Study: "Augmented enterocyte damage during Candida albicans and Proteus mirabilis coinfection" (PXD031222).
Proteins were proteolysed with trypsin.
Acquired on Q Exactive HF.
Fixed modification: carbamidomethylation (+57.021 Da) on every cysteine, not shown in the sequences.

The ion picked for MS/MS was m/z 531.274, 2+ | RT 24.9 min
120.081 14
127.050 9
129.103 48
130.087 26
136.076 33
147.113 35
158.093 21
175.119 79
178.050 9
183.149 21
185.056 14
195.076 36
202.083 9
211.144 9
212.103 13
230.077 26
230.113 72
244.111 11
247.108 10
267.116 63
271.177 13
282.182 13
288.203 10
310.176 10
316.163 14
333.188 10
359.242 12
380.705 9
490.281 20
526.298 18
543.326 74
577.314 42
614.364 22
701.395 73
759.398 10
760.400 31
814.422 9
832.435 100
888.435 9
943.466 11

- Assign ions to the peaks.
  {"y8": 832.44, "y1": 175.12, "y5": 543.33, "y7": 701.40, "b2": 230.11, "y6": 614.36, "int. PI-CO": 183.15, "y1-NH3": 158.09, "y5-NH3": 526.30, "y3-NH3": 316.16, "int. API": 282.18, "b2-H2O": 212.10, "y9-NH3": 943.47, "y3": 333.19, "y8-H2O": 814.42, "int. PI": 211.14}

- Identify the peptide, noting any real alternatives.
  - TQMSAPIASR (near certain, 99%)

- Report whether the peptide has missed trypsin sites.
  None were missed.

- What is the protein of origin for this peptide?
  ABC transporter. substrate-binding protein (PMI2947, B4EZP9, Proteus mirabilis), residues 263 to 272.

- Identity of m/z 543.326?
  Identity of m/z 543.326: y5 - the last 5 residues (PIASR), charge 1+.